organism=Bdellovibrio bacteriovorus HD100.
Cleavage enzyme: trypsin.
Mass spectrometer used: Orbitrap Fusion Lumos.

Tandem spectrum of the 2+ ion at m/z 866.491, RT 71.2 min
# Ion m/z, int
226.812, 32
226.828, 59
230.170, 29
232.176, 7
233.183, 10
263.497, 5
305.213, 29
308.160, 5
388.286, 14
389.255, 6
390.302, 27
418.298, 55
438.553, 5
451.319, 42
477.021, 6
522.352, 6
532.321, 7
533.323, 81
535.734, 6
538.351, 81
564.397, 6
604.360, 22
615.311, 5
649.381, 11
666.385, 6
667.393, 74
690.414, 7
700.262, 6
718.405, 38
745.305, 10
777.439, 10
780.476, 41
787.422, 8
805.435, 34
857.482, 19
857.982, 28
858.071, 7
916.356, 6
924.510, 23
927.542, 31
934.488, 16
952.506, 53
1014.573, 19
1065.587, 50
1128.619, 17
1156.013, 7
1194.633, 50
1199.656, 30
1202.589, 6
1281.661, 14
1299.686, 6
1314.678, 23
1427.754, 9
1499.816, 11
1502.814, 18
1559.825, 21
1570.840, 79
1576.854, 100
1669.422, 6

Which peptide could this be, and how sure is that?
[TMTpro]-LDANSFIESK[TMTpro]
Chance of being right: 99%
Lower-ranked matches: none found

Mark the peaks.
305.213 (cleaved tag); 390.302 (a1); 418.298 (b1); 451.319 (y1); 533.323 (b2); 538.351 (y2); 604.360 (b3); 649.381 (y3-H2O); 667.393 (y3); 690.414 (a4); 718.405 (b4); 777.439 (a5); 780.476 (y4); 787.422 (b5-H2O); 805.435 (b5); 857.482 (precursor-H2O++); 857.982 (precursor-NH3++); 924.510 (a6); 927.542 (y5); 934.488 (b6-H2O); 952.506 (b6); 1014.573 (y6); 1065.587 (b7); 1128.619 (y7); 1194.633 (b8); 1199.656 (y8); 1281.661 (b9); 1314.678 (y9)

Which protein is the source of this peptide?
Putative flavoprotein (Bd1997, Q6MLL1), residues 181 to 190.